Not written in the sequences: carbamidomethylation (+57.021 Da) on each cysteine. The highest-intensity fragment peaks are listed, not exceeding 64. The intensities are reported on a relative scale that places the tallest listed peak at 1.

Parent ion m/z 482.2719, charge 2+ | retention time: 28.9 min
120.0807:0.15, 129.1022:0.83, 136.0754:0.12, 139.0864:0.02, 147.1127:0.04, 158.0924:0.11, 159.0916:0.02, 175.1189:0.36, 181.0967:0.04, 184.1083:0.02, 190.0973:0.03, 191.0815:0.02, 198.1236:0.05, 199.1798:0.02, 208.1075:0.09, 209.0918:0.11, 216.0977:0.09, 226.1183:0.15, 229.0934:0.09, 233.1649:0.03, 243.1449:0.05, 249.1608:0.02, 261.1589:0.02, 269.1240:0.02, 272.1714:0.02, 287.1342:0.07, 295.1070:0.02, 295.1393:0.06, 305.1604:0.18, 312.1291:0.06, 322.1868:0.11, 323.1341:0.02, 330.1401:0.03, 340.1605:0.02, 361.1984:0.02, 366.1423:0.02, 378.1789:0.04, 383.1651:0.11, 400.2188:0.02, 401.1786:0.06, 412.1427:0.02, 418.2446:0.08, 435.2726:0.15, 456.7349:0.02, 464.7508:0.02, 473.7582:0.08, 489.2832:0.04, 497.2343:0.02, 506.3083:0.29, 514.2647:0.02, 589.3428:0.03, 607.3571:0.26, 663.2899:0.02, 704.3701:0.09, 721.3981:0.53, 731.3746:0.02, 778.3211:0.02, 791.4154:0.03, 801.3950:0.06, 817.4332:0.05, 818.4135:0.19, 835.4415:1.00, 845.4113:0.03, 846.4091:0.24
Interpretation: KNNTALFR (almost certain)
Modifications: none; Chemical formula: C42H70N14O12; Monoisotopic mass: 962.5298 Da; Precursor error: -0.5 ppm; Matched intensity: 66%; Bonds covered: 7 of 7; Protein: ornithine decarboxylase (TDE_1109, Q73NP3); Organism: Treponema denticola; Precursor neutral mass: 962.529 Da
Annotation: 120.0807 is F immonium, 158.0924 is y1-17, 175.1189 is y1, 216.0977 is int. NT, 226.1183 is b2-17, 229.0934 is int. NN, 233.1649 is int. LF-28, 243.1449 is b2, 261.1589 is int. LF, 269.1240 is int. NTA-18, 287.1342 is int. NTA, 305.1604 is y2-17, 312.1291 is int. NNT-18, 322.1868 is y2, 330.1401 is int. NNT, 340.1605 is b3-17, 400.2188 is int. NTAL, 401.1786 is int. NNTA, 418.2446 is y3-17, 435.2726 is y3, 473.7582 is precursor-17(2+), 489.2832 is y4-17, 506.3083 is y4, 589.3428 is y5-18, 607.3571 is y5, 704.3701 is y6-17, 721.3981 is y6, 817.4332 is y7-18, 818.4135 is y7-17, 835.4415 is y7

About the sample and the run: The sample comes from Treponema denticola ATCC 35405. The peptides result from digestion with trypsin. The instrument in this experiment was Q Exactive.